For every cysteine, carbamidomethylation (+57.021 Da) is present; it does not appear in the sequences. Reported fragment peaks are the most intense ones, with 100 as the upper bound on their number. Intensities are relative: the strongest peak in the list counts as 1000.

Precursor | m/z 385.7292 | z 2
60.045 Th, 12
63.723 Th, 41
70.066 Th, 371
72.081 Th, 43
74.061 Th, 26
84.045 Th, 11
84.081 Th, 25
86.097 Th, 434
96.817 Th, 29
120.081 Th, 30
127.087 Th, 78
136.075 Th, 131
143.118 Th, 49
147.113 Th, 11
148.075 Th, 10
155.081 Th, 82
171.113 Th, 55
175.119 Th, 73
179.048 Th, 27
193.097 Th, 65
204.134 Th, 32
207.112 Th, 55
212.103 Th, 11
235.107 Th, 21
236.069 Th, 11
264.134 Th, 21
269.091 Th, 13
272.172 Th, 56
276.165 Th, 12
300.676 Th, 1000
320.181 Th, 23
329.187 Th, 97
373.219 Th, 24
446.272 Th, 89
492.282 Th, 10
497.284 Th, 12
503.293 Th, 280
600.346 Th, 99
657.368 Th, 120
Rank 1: LGPGGLTR - 99%
Formula: C33H59N11O10
Calculated monoisotopic mass: 769.4446 Da
Share of listed intensity explained: 81%
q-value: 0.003
Observed mass: 769.444 Da
Peak annotations: 70.066 imm P; 74.061 imm T; 86.097 imm L/I; 127.087 internal GP-CO; 143.118 a2; 155.081 internal GP; 171.113 b2; 175.119 y1; 212.103 internal GPG; 276.165 y2; 300.676 y6(2+); 320.181 y7-H2O(2+); 329.187 y7(2+); 446.272 y4; 503.293 y5; 600.346 y6; 657.368 y7

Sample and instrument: Conditions of this sample: organism: Synechococcus; treatment: cyanophage infection. The sample was digested using trypsin. Peptides were fragmented with HCD and the spectra were recorded on Q Exactive.